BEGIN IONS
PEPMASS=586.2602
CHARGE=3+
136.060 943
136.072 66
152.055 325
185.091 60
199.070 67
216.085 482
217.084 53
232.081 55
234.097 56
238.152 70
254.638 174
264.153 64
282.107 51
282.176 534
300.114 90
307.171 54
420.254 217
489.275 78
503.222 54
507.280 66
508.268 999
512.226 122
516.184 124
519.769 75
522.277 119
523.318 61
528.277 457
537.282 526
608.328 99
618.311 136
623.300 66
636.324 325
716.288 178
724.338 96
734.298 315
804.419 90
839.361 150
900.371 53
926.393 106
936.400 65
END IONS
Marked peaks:
y2 +PR(+10)	282.176
y4 +PE	508.268
y4 2+	254.638
y5 +D	623.300
y6 +T	724.338
y7 +D	839.361
y8 +S	926.393
y9 2+ +P	512.226
b2 +R(+10)A	238.152
b6	734.298
y9-H2O 2+	503.222
b3-H3PO4	307.171
b4-H3PO4	420.254
b5-H3PO4	507.280
b6-H3PO4	636.324
b6-H2O	716.288
b8-H2O	900.371
int(PS)	185.091
int(PSD-H2O)	282.107
int(PSD)	300.114
int(PSDTD)	516.184
Possible sequences:
  R(+10)AS(ph)ISEPSDTDPEPR(+10) | good, 95%
Modified residues: a heavy SILAC label on R1, phosphorylation on S3 and a heavy SILAC label on R15; Formula: C55[13C]12H110N13[15N]8O31P; Calculated mass: 1755.7580 Da; Precursor mass error: +0.5 ppm; Bond coverage: 8 of 14; From protein: Serine/threonine-protein kinase 11-interacting protein (STK11IP, Q8N1F8); Location: 385-399; Protein's organism: Homo sapiens; Precursor neutral mass: 1755.759 Da

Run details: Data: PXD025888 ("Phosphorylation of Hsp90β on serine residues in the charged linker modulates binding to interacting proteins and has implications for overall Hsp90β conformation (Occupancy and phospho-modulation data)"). Origin (species): Homo sapiens. Instrument used: Orbitrap Fusion.